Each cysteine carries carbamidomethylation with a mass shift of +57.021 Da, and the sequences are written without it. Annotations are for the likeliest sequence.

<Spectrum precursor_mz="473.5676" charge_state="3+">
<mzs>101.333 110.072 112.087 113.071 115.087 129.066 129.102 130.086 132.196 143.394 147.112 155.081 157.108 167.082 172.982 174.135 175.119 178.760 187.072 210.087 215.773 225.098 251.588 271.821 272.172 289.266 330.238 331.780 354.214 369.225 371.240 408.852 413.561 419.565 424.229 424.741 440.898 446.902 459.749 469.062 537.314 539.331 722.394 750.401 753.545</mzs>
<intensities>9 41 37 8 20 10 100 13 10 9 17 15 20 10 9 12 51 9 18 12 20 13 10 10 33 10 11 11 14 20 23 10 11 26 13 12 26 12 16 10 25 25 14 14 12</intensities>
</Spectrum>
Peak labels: no ion series assigned
Proposed peptides: no peptide assigned

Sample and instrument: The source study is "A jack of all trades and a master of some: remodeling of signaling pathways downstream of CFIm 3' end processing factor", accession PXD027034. Origin (species): Homo sapiens. Sample details: material: cultured cells (cell line). These spectra were measured on Q Exactive HF.